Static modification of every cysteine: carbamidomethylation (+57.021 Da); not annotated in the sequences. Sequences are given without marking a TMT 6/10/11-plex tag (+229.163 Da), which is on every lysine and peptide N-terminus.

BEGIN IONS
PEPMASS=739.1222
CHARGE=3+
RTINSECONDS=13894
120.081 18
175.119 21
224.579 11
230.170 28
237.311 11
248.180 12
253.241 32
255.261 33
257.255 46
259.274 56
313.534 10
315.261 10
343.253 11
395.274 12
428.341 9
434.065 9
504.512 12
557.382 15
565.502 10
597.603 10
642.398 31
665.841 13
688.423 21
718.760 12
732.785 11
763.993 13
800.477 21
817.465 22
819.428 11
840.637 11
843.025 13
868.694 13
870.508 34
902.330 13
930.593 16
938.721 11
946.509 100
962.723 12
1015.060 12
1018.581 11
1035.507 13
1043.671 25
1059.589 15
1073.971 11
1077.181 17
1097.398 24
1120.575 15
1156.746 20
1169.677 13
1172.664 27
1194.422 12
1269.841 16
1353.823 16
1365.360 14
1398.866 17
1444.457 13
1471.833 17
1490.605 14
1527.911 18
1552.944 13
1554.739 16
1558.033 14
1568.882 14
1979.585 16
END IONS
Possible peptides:
* LTLMEEILLLGLKDR: 0.99
Explained intensity: 33% | Cleavages seen: 9 of 14 | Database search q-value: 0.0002 | From protein: Golgi phosphoprotein 3 (MGAL_10B050106, A0A8B6F603) | Species: Mytilus galloprovincialis
Peaks accounted for:
- 175.119: y1
- 230.170: whole tag
- 315.261: a1
- 343.253: b1
- 557.382: b3
- 688.423: b4
- 800.477: y5-NH3
- 817.465: b5
- 930.593: y6
- 946.509: b6
- 1043.671: y7
- 1059.589: b7
- 1156.746: y8
- 1172.664: b8
- 1269.841: y9
- 1527.911: y11

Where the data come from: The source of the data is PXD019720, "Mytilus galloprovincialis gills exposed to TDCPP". The sample originates from Mytilus galloprovincialis. Recorded for this sample: run type: fraction series; material: gills; mixed conditions: control, solvent control (acetone) and TDCPP 10 µg/L at 7 and 28 days; extract: high pH reversed-phase peptide fraction; fraction: fraction 7. Digestion of the proteins employed trypsin. Run on LTQ Orbitrap Elite.